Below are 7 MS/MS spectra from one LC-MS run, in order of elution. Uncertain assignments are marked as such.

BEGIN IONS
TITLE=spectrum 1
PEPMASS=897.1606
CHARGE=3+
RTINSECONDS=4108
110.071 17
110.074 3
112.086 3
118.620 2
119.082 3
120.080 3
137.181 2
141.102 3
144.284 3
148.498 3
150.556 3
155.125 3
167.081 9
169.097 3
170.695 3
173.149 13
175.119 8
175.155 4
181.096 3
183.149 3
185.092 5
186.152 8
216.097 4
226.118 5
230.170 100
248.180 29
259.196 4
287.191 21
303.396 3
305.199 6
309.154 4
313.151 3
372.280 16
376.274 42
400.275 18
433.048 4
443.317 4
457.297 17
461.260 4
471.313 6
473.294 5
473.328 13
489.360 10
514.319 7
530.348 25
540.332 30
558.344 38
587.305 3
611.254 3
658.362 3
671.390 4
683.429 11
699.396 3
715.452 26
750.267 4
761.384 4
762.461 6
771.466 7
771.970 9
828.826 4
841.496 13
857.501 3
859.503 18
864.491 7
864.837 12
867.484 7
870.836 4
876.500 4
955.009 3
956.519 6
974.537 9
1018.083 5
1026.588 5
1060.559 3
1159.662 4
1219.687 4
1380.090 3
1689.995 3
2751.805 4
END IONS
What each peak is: y1 = 376.274 | y2 = 489.360 | y4 = 715.452 | y6 = 859.503 | y7 = 974.537 | y10^2+ = 771.466 | b1 = 287.191 | b2 = 400.275 | b3 = 457.297 | b4 = 558.344 | y6-H2O = 841.496 | y7-H2O = 956.519 | y10-H2O^2+ = 762.461 | b4-H2O = 540.332 | a1 = 259.196 | a2 = 372.280 | a4 = 530.348 | internal PPN = 309.154 | internal PIK[+229.1629]N[+0.9840] = 683.429 | cleaved tag = 230.170 | y10^2+ iso1 = 771.970
Potential peptides:
* [+229.1629]-GIGTPPNT[+79.9663]TPIK[+229.1629]N[+0.9840]GSPEIK[+229.1629] (confidence 0.90)
PTMs: a TMT 6/10/11-plex tag on the N-terminus, phosphorylation on T8, a TMT 6/10/11-plex tag on K12, deamidation on N13 and a TMT 6/10/11-plex tag on K19 | Theoretical neutral mass: 2688.4708 Da | Share of listed intensity explained: 59% | Bonds covered: 10 of 18 | Organism: Homo sapiens

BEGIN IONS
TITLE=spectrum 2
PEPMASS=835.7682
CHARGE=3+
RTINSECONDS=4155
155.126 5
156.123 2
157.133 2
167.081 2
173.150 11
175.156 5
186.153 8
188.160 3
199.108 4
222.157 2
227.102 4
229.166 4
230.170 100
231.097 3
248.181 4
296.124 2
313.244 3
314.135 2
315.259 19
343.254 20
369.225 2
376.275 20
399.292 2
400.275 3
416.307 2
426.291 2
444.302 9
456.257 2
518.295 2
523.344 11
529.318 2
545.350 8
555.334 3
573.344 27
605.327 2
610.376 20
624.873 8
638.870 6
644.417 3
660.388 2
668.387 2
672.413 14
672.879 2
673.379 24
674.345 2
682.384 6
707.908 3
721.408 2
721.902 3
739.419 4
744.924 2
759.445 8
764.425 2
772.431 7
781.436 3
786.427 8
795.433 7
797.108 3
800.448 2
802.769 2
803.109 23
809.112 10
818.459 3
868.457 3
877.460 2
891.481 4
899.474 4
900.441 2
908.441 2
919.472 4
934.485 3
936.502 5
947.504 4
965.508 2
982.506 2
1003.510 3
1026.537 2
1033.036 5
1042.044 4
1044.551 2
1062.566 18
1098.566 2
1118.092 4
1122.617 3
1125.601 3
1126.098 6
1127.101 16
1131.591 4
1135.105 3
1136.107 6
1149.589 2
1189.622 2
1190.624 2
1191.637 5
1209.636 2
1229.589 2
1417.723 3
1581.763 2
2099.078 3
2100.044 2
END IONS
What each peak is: y1 = 376.275 | y2 = 523.344 | y3 = 610.376 | y4 = 739.419 | y6 = 965.508 | y7 = 1062.566 | b1 = 343.254 | b2 = 444.302 | b3 = 573.344 | b4 = 672.413 | b5 = 759.445 | b6 = 919.472 | b7^2+ = 638.870 | y4-H2O = 721.408 | y5-H2O = 818.459 | y6-H2O = 947.504 | y7-H2O = 1044.551 | y8-H3PO4 = 1131.591 | y9-H3PO4^2+ = 744.924 | y11-H3PO4^2+ = 868.457 | y11-H2O^2+ = 908.441 | y13-H3PO4^2+ = 982.506 | y14-H3PO4^2+ = 1033.036 | b2-H2O = 426.291 | b3-H2O = 555.334 | b8-H3PO4^2+ = 673.379 | b9-H3PO4^2+ = 721.902 | b10-H3PO4^2+ = 786.427 | b12-H3PO4^2+ = 899.474 | a1 = 315.259 | a2 = 416.307 | a3 = 545.350 | a4 = 644.417 | a6 = 891.481 | prec-H3PO4^3+ = 803.109 | internal PQ[+0.9840]-CO = 199.108 | internal PQ[+0.9840] = 227.102 | internal TE = 231.097 | internal PES-H2O = 296.124 | internal PES = 314.135 | internal C[+57.0215]K[+229.1629] = 518.295 | internal SC[+57.0215]K[+229.1629] = 605.327 | cleaved tag = 230.170
Potential peptides:
* [+229.1629]-ITEVSC[+57.0215]K[+229.1629]S[+79.9663]PQ[+0.9840]PESFK[+229.1629] (confidence 0.90)
PTMs: a TMT 6/10/11-plex tag on the N-terminus, carbamidomethylation on C6, a TMT 6/10/11-plex tag on K7, phosphorylation on S8, deamidation on Q10 and a TMT 6/10/11-plex tag on K15 | Theoretical neutral mass: 2504.2842 Da | Share of listed intensity explained: 66% | Bonds covered: 13 of 14 | Organism: Homo sapiens

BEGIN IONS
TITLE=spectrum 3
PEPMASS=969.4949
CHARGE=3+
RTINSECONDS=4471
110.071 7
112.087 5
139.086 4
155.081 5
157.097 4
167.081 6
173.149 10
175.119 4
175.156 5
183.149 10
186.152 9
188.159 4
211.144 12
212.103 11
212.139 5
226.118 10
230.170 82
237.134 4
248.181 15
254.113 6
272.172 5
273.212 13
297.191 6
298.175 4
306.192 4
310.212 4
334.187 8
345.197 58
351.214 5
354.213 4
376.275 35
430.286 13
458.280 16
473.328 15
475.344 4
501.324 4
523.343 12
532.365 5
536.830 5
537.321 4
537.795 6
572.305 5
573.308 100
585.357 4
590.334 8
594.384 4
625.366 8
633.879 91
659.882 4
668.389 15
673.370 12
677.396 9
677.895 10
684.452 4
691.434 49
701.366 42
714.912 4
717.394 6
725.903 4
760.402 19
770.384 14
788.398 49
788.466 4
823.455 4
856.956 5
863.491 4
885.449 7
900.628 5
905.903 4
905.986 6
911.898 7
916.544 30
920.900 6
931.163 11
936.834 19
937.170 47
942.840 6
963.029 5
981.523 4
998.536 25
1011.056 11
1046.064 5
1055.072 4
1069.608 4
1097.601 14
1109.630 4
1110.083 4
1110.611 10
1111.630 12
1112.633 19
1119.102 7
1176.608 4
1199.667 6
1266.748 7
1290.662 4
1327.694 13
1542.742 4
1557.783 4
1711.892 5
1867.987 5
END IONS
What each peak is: y1 = 376.275 | y2 = 523.343 | y3 = 594.384 | y4 = 691.434 | y6 = 916.544 | y7^2+ = 536.830 | y8^2+ = 585.357 | y9 = 1266.748 | y9^2+ = 633.879 | b1 = 345.197 | b2 = 458.280 | b3 = 573.308 | b4 = 701.366 | b5 = 788.398 | b6 = 885.449 | b7 = 998.536 | b8 = 1097.601 | y9-NH3^2+ = 625.366 | y10-H3PO4^2+ = 668.389 | y11-H3PO4^2+ = 725.903 | y14-H3PO4 = 1711.892 | y15-H3PO4^2+ = 905.986 | y17-H3PO4^2+ = 1011.056 | b5-H2O = 770.384 | b13-H3PO4 = 1542.742 | a2 = 430.286 | a4 = 673.370 | a5 = 760.402 | a8 = 1069.608 | prec-H3PO4^3+ = 936.834 | internal PL-CO = 183.149 | internal PL = 211.144 | internal PQ = 226.118 | internal SPL = 298.175 | internal PLV = 310.212 | internal PPR = 351.214 | Imm-R-NH3 = 112.087 | cleaved tag = 230.170 | prec-H3PO4^3+ iso1 = 937.170
Potential peptides:
* [+229.1629]-DLDQSPLVSSSDS[+79.9663]PPRPQPAFK[+229.1629] (confidence 0.90)
PTMs: a TMT 6/10/11-plex tag on the N-terminus, phosphorylation on S13 and a TMT 6/10/11-plex tag on K22 | Theoretical neutral mass: 2905.4628 Da | Share of listed intensity explained: 69% | Bonds covered: 16 of 21 | Organism: Homo sapiens | Specificity: one end was not made by the enzyme

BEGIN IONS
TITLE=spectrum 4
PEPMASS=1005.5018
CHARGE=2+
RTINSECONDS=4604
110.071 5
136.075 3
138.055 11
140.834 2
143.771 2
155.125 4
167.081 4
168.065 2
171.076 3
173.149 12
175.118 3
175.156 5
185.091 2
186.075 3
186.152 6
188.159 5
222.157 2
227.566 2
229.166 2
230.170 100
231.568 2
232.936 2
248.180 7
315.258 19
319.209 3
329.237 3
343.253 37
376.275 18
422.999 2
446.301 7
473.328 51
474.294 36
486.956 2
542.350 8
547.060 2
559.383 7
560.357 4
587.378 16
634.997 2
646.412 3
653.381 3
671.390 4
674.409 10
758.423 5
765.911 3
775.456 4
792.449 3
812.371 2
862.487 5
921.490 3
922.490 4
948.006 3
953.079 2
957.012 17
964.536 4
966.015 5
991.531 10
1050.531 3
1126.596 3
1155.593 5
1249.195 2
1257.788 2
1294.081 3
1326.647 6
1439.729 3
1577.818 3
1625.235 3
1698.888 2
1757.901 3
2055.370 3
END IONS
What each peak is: y1 = 376.275 | y2 = 473.328 | y3 = 560.357 | b1 = 343.253 | b2 = 474.294 | b3 = 587.378 | b4 = 674.409 | b5 = 775.456 | b6 = 862.487 | b7 = 991.531 | y3-H2O = 542.350 | y4-NH3 = 671.390 | y5-NH3 = 758.423 | a1 = 315.258 | a2 = 446.301 | a3 = 559.383 | a4 = 646.412 | internal SP-H2O = 167.081 | internal SP = 185.091 | Imm-Y = 136.075 | cleaved tag = 230.170
Potential peptides:
* [+229.1629]-LMLSTSEY[+79.9663]SQSPK[+229.1629] at M+1 (confidence 0.45)
* [+229.1629]-LMLSTSEYS[+79.9663]QSPK[+229.1629] at M+1 (confidence 0.40)
* [+229.1629]-LMLSTSEY[+79.9663]SQ[+0.9840]SPK[+229.1629] (confidence 0.10)
Organism: Homo sapiens

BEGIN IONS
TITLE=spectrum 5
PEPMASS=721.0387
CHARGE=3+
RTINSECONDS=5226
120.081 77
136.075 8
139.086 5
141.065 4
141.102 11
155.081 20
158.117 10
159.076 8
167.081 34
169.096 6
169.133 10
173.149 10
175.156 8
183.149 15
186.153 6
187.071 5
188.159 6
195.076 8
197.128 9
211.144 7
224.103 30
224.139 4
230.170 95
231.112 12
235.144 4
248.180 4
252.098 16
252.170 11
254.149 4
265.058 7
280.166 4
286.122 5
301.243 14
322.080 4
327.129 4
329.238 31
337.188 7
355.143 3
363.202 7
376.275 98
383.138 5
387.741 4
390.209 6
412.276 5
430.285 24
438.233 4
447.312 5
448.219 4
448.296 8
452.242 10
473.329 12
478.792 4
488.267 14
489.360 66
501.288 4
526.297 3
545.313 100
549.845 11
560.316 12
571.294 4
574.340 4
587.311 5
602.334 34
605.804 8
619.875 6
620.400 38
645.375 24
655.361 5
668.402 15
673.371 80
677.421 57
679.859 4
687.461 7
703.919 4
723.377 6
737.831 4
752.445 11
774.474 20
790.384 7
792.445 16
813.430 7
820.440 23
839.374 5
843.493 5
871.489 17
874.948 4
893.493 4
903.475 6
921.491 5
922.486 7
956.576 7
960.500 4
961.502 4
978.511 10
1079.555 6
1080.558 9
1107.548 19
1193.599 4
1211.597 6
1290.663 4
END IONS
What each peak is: y1 = 376.275 | y2 = 489.360 | y3 = 620.400 | y4 = 677.421 | y5 = 774.474 | y5^2+ = 387.741 | b1 = 329.238 | b2 = 430.285 | b3 = 545.313 | b4 = 602.334 | b5 = 673.371 | b6 = 820.440 | y6-H2O = 843.493 | y7-H2O = 956.576 | y7-H2O^2+ = 478.792 | b2-H2O = 412.276 | b5-H2O = 655.361 | b7-H3PO4 = 903.475 | b8-H3PO4 = 960.500 | a1 = 301.243 | a4 = 574.340 | a5 = 645.375 | a6 = 792.445 | internal PG = 155.081 | internal GE-CO = 159.076 | internal GE = 187.071 | internal PGM = 286.122 | Imm-F = 120.081 | cleaved tag = 230.170 | b8-H3PO4 iso1 = 961.502
Potential peptides:
* [+229.1629]-VTN[+0.9840]GAFT[+79.9663]GEISPGMIK[+229.1629] (confidence 0.80)
* something unlisted (confidence 0.20)

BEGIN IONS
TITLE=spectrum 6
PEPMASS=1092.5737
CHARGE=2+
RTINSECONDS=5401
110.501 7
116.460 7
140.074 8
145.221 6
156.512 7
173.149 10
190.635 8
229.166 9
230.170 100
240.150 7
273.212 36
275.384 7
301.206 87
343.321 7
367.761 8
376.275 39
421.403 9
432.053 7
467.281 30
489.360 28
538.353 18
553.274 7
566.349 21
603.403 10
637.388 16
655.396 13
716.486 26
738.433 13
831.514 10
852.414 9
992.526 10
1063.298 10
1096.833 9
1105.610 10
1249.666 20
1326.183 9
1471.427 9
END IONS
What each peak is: y1 = 376.275 | y2 = 489.360 | y3 = 603.403 | y4 = 716.486 | y5 = 831.514 | b1 = 301.206 | b3-H3PO4 = 467.281 | b4-H3PO4 = 566.349 | b5-H3PO4 = 637.388 | b6-H3PO4 = 738.433 | a1 = 273.212 | cleaved tag = 230.170
Potential peptides:
* [+229.1629]-APS[+79.9663]VATVGSIC[+57.0215]DLNLK[+229.1629] at M+1 (confidence 0.85)
* [+229.1629]-APSVAT[+79.9663]VGSIC[+57.0215]DLNLK[+229.1629] at M+1 (confidence 0.10)
PTMs: a TMT 6/10/11-plex tag on the N-terminus, phosphorylation on S3, carbamidomethylation on C11 and a TMT 6/10/11-plex tag on K16 | Theoretical neutral mass: 2182.1475 Da | Share of listed intensity explained: 65% | Bonds covered: 6 of 15 | Organism: Homo sapiens

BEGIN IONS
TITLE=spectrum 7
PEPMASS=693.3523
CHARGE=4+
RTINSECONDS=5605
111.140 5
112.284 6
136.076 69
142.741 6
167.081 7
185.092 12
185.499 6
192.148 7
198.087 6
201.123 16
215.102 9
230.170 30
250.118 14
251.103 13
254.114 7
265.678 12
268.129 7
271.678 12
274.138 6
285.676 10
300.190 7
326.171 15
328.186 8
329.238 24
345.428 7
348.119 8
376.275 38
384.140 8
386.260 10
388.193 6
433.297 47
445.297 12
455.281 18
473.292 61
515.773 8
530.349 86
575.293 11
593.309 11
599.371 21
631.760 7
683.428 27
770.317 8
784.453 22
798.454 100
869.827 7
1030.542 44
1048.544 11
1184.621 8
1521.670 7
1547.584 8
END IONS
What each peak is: y1 = 376.275 | y2 = 433.297 | y3 = 530.349 | y3^2+ = 265.678 | b1 = 329.238 | b2 = 386.260 | b3 = 473.292 | b5 = 683.428 | b6 = 798.454 | b8 = 1048.544 | y4-H3PO4 = 599.371 | y4-H3PO4^2+ = 300.190 | y6-H3PO4 = 784.453 | b3-H2O = 455.281 | b8-H2O = 1030.542 | a3 = 445.297 | internal SP-H2O = 167.081 | internal SP = 185.092 | internal SL = 201.123 | internal VD = 215.102 | internal YS = 251.103 | internal PLD = 326.171 | internal LVD = 328.186 | Imm-Y = 136.076 | cleaved tag = 230.170
Potential peptides:
* [+229.1629]-VGSPLDYSLVDLPSTNGQS[+79.9663]PGK[+229.1629] at M+1 (confidence 0.98)
PTMs: a TMT 6/10/11-plex tag on the N-terminus, phosphorylation on S19 and a TMT 6/10/11-plex tag on K22 | Theoretical neutral mass: 2768.4039 Da | Share of listed intensity explained: 79% | Bonds covered: 9 of 21 | Organism: Homo sapiens

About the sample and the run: Organism(s): Homo sapiens. Recorded for this sample: strain: HuCCT1; material: biliary tract cancer cells; extract: IMAC phosphopeptide enrichment. The sample was digested using trypsin. These spectra were measured on Q Exactive.